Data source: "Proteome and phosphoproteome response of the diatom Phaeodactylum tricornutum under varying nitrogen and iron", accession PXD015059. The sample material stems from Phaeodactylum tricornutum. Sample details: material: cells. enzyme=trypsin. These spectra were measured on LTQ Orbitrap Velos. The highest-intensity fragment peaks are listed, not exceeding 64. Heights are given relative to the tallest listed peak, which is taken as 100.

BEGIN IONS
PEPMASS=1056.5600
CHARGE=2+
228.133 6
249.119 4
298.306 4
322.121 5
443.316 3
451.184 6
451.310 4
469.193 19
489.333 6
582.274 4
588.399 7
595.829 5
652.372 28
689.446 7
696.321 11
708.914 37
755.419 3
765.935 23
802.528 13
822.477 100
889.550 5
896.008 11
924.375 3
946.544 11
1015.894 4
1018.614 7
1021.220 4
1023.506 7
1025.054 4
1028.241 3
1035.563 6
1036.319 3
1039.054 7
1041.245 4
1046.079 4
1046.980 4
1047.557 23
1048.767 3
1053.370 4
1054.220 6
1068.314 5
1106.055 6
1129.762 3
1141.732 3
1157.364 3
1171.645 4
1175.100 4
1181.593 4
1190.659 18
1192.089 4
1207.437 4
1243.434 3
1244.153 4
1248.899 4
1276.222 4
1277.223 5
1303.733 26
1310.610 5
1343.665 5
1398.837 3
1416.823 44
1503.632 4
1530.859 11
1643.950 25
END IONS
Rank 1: [iTRAQ8plex]-AIVTLSEGDIINLFTDS
ID confidence: highly likely, 90%
Modifications: an iTRAQ 8-plex tag on the N-terminus; Molecular formula: C87[13C]7H154N21[15N]O32; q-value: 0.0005; Source protein: Large ribosomal subunit protein uL23c (rpl23, A0T0I0)
Peak assignments: y3 at 322.121, y4-H2O at 451.184, y4 at 469.193, b2 at 489.333, y5 at 582.274, b3 at 588.399, b4 at 689.446, y6 at 696.321, b5 at 802.528, b6 at 889.550, b7 at 1018.614, precursor-H2O(2+) at 1047.557, b9 at 1190.659, b10 at 1303.733, y12 at 1310.610, b11 at 1416.823, b12 at 1530.859, b13 at 1643.950